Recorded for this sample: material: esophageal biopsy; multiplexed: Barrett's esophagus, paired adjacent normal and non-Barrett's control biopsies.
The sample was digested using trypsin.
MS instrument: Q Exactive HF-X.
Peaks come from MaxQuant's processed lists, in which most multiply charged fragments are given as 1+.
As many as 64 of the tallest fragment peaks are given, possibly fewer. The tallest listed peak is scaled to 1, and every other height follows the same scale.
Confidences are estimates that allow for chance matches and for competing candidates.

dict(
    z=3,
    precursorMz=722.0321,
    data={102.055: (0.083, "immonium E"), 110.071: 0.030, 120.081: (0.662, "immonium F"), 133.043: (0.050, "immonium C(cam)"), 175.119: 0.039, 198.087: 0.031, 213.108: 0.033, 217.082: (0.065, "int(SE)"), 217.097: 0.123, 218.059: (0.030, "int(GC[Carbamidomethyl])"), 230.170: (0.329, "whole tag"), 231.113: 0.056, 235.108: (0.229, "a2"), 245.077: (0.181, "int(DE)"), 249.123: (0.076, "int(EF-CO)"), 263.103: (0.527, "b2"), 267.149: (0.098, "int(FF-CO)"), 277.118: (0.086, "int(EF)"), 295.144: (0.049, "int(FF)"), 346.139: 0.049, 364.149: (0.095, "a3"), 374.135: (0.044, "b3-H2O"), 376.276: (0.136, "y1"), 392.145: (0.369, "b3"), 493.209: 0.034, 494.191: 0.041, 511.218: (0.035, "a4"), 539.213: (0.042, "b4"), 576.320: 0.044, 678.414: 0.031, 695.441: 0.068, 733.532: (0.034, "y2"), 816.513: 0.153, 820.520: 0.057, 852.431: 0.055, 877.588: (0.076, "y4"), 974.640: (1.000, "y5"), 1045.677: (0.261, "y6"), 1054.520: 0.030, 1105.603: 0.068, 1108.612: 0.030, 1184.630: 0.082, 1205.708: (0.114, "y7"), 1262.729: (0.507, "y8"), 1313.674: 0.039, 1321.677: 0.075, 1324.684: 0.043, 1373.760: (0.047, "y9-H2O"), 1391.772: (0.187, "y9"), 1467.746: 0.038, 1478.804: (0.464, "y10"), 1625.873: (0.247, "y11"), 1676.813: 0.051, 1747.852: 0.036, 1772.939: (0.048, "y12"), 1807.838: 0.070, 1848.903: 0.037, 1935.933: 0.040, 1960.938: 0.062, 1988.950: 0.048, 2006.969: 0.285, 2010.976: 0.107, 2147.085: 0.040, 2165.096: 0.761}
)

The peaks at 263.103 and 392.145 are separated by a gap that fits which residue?
Between the peaks lies a gap of 129.042, matching glutamate (E), for which the residue mass is 129.043.

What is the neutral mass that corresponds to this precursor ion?
It comes to 2163.074 Da, via (m/z − 1.00728) × 3.

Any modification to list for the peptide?
Yep: carbamidomethylation on C9, a TMT 6/10/11-plex tag on K14 and a TMT 6/10/11-plex tag on K15.

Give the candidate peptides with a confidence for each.
FDEFFSEGC[Carbamidomethyl]APGSK[TMT6plex]K[TMT6plex]
Est. probability: 0.99

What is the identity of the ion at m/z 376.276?
Assignment for m/z 376.276: y1, i.e. the last residue (K), charge 1+.

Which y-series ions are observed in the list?
y1, y2, y4, y5, y6, y7, y8, y9, y10, y11 and y12.